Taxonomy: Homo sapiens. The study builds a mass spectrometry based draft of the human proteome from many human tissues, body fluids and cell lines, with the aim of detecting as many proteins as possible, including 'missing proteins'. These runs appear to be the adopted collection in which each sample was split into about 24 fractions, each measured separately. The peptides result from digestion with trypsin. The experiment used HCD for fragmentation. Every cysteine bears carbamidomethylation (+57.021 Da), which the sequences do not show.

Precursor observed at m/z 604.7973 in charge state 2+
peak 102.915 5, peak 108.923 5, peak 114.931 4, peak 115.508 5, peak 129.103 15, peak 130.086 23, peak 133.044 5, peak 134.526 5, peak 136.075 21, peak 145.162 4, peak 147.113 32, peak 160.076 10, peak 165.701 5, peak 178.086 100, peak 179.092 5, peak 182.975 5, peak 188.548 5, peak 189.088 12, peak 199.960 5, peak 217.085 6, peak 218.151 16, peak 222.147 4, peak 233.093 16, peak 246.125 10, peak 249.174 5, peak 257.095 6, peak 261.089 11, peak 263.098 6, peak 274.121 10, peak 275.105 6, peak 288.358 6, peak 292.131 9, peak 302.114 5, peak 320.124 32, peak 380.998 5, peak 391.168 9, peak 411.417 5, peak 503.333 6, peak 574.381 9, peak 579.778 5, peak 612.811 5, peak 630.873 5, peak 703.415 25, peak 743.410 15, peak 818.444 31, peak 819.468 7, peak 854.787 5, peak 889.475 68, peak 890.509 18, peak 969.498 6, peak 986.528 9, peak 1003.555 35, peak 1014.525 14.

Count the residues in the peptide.
It contains 10 residues.

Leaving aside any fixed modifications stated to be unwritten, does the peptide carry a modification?
Yes, the following: acetylation on the N-terminus.

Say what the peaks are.
y1-H2O at 129.103 | y1-NH3 at 130.086 | imm. Y at 136.075 | y1 at 147.113 | a1 at 178.086 | a2 at 292.131 | b2-H2O at 302.114 | b2 at 320.124 | b3 at 391.168 | y4 at 503.333 | y5 at 574.381 | y6 at 703.415 | y7 at 818.444 | y8 at 889.475

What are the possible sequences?
(+42.01)-YNADEARSLK - high, 99%

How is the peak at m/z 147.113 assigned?
Ion: y1. m/z: 147.113. Corresponds to the last residue (K), charge 1+.